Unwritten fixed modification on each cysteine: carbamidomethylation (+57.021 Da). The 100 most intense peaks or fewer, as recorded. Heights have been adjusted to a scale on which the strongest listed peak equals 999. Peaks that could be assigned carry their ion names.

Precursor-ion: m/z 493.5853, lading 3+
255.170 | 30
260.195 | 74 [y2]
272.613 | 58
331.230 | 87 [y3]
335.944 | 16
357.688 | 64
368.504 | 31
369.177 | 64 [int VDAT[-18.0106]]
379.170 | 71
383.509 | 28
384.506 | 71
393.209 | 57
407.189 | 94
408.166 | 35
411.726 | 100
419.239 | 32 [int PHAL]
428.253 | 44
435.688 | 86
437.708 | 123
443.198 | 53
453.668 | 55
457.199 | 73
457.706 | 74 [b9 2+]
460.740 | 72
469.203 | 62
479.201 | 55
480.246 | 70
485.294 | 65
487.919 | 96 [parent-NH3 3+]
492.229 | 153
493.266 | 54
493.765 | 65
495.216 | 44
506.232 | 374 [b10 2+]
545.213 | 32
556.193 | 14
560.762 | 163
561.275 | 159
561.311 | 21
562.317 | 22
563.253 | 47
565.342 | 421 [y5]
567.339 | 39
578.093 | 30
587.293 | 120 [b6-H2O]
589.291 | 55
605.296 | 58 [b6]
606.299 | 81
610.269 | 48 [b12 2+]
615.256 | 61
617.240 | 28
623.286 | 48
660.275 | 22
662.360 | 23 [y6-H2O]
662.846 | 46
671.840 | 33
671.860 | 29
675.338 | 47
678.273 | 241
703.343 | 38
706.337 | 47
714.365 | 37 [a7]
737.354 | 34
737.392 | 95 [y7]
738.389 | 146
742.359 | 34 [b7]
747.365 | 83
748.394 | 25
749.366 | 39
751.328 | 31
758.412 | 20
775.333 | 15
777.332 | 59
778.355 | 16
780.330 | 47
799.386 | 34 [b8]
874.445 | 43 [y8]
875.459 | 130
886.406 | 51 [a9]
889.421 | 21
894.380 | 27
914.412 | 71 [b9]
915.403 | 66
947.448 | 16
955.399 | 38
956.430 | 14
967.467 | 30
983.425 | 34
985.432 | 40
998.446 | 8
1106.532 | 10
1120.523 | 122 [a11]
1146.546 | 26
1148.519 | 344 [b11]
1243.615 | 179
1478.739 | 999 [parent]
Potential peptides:
1. HVVDAT[-18.0106]HGDPHALK: uncertain, 50%
2. HVVD[-18.0106]ATHGDPHALK: outside chance, 35%
Localization is not certain.
Protein match: Glutamyl endopeptidase (sspA, P0C1U8)

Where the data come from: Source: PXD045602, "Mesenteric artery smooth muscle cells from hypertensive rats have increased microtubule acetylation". The biological material was derived from Rattus norvegicus. The study asks whether microtubule acetylation in mesenteric artery smooth muscle is altered in spontaneously hypertensive rats compared with normotensive rats. Mesenteric arteries were immunoprecipitated with anti-acetylated tubulin antibodies and analysed by mass spectrometry. Functional tests used the HDAC-6 inhibitor tubacin. enzyme=trypsin. Acquisition was done on timsTOF Pro. Fragment peaks have been charge-reduced to 1+ wherever their charge could be determined.